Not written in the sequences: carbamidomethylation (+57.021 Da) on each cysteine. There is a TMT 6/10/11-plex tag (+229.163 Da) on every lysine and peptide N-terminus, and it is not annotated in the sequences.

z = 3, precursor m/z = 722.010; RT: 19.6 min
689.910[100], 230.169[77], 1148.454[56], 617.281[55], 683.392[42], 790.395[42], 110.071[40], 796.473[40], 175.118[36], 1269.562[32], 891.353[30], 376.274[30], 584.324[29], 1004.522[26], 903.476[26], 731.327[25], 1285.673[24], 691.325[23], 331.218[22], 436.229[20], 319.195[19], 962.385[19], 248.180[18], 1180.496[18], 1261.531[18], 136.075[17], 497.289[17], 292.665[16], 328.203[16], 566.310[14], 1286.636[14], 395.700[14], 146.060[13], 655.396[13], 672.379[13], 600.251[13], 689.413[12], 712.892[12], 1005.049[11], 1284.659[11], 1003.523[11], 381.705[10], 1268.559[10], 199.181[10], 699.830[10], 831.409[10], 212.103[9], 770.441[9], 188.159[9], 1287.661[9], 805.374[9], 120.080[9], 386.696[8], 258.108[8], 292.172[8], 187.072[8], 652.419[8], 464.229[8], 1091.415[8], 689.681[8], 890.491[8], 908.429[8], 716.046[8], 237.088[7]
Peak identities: 175.118 [y1] | 617.281 [y5] | 731.327 [y6] | 891.353 [y7] | 962.385 [y8] | 1091.415 [y9] | 1148.454 [y10] | 1261.531 [y11] | 331.218 [b1] | 691.325 [b4] | 790.395 [b5] | 903.476 [b6] | 600.251 [y5-NH3] | 258.108 [int. GEA] | 230.169 [tag ion]
Proposed peptide: TP(ox)CSVLIGEACNPNACR
Match probability: 0.75
Other candidates: none

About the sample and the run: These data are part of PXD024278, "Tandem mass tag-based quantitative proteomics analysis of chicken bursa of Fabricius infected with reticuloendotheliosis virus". The sample analysed here came from Gallus gallus. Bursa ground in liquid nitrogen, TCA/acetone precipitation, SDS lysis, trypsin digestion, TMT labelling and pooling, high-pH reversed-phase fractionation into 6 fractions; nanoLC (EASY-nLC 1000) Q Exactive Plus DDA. The sample: strain: specific-pathogen-free chicken; material: bursa of Fabricius; fraction: 5. Digestion enzyme: trypsin. Instrument: Q Exactive Plus; fragmentation: HCD.